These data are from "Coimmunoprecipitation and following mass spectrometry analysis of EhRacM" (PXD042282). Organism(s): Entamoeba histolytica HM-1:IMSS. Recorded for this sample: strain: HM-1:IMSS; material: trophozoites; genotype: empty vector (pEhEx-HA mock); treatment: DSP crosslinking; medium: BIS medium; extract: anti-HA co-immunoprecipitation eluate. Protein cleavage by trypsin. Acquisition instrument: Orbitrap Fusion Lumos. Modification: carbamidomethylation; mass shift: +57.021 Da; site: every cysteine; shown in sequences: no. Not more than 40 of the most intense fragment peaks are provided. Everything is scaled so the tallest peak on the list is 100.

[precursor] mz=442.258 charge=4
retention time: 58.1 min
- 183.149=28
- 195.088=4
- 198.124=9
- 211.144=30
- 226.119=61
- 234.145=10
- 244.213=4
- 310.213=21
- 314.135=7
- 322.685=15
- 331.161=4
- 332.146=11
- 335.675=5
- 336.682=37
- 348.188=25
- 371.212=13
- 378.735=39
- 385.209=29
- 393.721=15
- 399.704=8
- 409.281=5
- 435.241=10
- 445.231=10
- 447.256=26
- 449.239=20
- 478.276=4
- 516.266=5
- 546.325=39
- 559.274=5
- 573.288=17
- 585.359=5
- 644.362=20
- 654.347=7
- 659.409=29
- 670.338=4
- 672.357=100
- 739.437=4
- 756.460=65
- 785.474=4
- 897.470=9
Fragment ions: 234.15 is y2 +SK; 348.19 is y3 +N; 447.26 is y4 +V; 546.33 is y5 +V; 659.41 is y6 +L; 756.46 is y7 +P; 378.74 is y7^2+; 195.09 is b2 +GH; 332.15 is b3 +H; 445.23 is b4 +I; 516.27 is b5 +A; 573.29 is b6 +G; 672.36 is b7 +V; 336.68 is b7^2+; 385.21 is b8^2+ +P; 897.47 is b9 +Q; 449.24 is b9^2+; 331.16 is y3-NH3; 739.44 is y7-NH3; 314.14 is b3-H2O; 654.35 is b7-H2O; 644.36 is a7; 183.15 is internal IP-CO; 198.12 is internal PQ-CO; 211.14 is internal IP; 226.12 is internal PQ; 310.21 is internal PLV; 409.28 is internal PLVV
Assignment: GHHIAGVPQIPLVVNSK
Match probability: 99%
Mods: none
Theoretical neutral mass: 1764.9999 Da
Explained intensity: 88%
Bond coverage: 14 of 16
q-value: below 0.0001
Order not fixed by the main ion series: G1-H2, S16-K17